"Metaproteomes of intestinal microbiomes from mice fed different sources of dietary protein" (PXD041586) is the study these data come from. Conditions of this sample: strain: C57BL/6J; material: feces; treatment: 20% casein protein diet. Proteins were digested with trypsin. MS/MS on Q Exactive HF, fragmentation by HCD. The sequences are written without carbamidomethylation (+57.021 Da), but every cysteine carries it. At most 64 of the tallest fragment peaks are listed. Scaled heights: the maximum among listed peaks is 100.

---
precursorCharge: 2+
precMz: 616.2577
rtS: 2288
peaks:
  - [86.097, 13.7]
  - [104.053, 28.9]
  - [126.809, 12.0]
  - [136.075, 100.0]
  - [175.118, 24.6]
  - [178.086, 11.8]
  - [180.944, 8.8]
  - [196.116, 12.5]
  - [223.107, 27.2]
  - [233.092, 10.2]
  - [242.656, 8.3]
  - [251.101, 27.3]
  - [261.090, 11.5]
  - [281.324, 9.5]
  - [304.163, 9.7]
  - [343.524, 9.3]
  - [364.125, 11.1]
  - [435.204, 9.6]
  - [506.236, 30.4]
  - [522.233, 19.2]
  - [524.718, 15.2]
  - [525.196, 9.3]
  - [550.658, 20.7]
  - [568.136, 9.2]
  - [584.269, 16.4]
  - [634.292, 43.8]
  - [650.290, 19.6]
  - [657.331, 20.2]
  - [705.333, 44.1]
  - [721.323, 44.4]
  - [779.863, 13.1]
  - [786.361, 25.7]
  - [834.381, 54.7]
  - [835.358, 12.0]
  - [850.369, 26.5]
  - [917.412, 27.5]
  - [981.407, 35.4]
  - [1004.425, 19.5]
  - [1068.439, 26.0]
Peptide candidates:
  YSMEAQAM(ox)ER 65%
  YSM(ox)EAQAMER 35%
The fragments leave the site open.
Protein: Mucin-2 (Muc5b, E9Q5I3)
Explained peaks (first sequence): 175.118 y1, 304.163 y2, 522.233 y4, 650.290 y5, 721.323 y6, 850.369 y7, 981.407 y8, 1068.439 y9, 251.101 b2, 657.331 y6-64, 917.412 y8-64, 233.092 b2-18, 223.107 a2, 261.090 int(ME), 104.053 imm M, 136.075 imm Y